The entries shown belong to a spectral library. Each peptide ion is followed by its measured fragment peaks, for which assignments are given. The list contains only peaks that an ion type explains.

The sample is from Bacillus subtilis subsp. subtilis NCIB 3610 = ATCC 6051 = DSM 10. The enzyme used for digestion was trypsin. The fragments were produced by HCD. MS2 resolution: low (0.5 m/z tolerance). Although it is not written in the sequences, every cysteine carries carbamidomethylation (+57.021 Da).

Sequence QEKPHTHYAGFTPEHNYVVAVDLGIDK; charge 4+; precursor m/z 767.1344
240.1=531 [b2-H2O]
262.1=999 [y2]
432.2=801 [y4]
524.7=409 [y14+++]
545.2=910 [y5]
660.2=408 [y6]
722.1=371 [y13++]
803.4=418 [b14-H2O++]
830.3=752 [y8]
835.3=454 [y15++ or b22-H2O+++]
929.5=986 [y9]
930.6=590 [y9 M+1]
1028.3=546 [y10]
Certainty: 0.99

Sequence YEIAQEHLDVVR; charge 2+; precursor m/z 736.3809
265.1=526 [a2]
274.1=92 [y2]
293.2=999 [b2]
369.7=117 [y6++]
373.3=295 [y3]
374.3=72 [y3 M+1]
378.2=70 [a3]
406.2=204 [b3]
477.2=108 [b4]
488.2=194 [y4]
489.1=76 [y4 M+1]
498.4=62 [y8++]
533.9=345 [y9++]
590.5=320 [y10++]
601.2=246 [y5]
646.0=71 [y11-H2O++]
654.9=83 [y11++]
867.4=360 [y7]
868.4=91 [y7 M+1]
978.4=97 [y8-NH3]
995.5=268 [y8]
996.5=125 [y8 M+1]
1066.4=527 [y9]
1067.5=223 [y9 M+1]
1179.7=202 [y10]
Certainty: 0.99